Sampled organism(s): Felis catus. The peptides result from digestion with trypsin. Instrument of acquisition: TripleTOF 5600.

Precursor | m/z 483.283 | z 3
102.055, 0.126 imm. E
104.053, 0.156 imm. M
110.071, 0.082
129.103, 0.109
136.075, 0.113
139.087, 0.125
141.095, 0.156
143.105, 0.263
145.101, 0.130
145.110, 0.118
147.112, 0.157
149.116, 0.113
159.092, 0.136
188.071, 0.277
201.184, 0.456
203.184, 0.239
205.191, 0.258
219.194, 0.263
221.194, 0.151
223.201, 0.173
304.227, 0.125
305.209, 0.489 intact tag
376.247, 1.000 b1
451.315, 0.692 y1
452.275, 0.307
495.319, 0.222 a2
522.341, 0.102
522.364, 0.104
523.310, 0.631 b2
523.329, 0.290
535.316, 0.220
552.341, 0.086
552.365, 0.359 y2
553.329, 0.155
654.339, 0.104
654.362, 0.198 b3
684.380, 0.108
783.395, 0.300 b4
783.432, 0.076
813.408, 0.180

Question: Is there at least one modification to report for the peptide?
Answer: Yes, the peptide has an iTRAQ 8-plex tag on the N-terminus and an iTRAQ 8-plex tag on K7.

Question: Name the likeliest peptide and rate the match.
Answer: (itraq8)-AFMELTK(itraq8) (99%)

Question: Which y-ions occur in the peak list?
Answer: y1 and y2.